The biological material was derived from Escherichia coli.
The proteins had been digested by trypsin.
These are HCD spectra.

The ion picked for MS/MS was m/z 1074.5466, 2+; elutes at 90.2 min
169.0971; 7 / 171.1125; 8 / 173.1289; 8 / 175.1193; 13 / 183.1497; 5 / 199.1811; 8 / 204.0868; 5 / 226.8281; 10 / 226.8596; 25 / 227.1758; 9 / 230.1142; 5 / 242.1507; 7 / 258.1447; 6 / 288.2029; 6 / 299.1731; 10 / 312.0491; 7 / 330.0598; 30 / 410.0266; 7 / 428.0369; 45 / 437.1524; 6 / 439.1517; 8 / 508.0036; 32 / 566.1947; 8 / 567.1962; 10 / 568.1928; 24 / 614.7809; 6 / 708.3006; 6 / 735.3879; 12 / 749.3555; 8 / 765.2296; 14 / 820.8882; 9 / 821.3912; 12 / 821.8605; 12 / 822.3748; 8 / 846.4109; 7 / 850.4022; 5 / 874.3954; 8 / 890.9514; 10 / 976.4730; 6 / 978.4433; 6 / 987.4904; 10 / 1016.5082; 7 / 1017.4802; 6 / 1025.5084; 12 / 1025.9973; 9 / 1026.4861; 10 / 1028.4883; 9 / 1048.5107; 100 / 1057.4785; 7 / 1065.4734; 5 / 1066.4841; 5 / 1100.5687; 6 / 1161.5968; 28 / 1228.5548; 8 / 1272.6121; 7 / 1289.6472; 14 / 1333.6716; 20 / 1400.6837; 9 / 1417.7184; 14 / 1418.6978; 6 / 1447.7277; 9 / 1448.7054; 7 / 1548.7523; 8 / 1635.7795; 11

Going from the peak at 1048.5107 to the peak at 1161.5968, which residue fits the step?
It works out to 113.0861, which fits leucine or isoleucine (L/I) (residue mass 113.0841).

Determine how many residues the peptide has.
It contains 19 residues.

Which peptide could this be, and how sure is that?
1) ILASQSMQQLPTDMQSTLR | high

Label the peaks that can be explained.
175.1193 [y1]; 288.2029 [y2]; 735.3879 [y6]; 850.4022 [y7]; 1048.5107 [y9]; 1161.5968 [y10]; 1289.6472 [y11]; 1417.7184 [y12]; 1548.7523 [y13]; 1635.7795 [y14]; 227.1758 [b2]; 987.4904 [b9]; 1100.5687 [b10]; 1272.6121 [y11-NH3]; 1400.6837 [y12-NH3]; 199.1811 [a2]

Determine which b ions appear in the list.
b2, b9 and b10.

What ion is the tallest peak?
m/z 1048.5107 is labelled y9, which refers to the last 9 residues (PTDMQSTLR), charge 1+.